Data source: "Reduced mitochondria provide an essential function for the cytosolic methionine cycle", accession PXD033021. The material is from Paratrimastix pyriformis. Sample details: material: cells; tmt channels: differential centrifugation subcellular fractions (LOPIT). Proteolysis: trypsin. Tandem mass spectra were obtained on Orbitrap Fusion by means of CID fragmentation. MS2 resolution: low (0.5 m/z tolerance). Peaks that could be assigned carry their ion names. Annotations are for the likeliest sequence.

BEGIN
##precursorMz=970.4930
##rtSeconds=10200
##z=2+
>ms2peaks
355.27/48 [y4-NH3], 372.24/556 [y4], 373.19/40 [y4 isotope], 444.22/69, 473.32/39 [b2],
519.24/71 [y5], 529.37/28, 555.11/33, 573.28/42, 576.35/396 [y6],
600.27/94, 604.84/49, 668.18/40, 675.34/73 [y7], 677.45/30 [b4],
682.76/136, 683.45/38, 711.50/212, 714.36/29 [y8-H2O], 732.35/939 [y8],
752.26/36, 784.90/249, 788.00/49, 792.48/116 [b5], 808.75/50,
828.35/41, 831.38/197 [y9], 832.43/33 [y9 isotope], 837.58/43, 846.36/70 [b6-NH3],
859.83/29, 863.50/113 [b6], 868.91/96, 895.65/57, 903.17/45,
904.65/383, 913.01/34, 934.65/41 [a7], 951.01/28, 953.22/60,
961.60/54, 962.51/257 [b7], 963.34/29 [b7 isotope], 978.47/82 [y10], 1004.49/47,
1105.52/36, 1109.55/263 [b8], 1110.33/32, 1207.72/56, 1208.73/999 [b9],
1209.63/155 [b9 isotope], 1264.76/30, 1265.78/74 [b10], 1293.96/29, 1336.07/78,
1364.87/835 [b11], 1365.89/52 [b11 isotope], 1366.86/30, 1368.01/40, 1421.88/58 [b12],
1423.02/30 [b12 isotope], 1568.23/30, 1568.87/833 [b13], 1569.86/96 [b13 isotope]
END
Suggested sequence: (tmt)-DQGFDAVFVGVGFPAAN
ID confidence: very strong, 99%
Lower-ranked matches: -
PTMs: a TMT 6/10/11-plex tag on the N-terminus
Calculated mass: 1938.9679 Da
Mass error: +1.8 ppm
Cleavages seen: 11 of 16
Protein: dihydropyrimidine dehydrogenase (NADP(+)) (PAPYR_2780, A0ABQ8UP25)
Location: 267-283
Organism: Paratrimastix pyriformis
Order not shown by the fragments: D1-Q2, G3-F4, P14-N17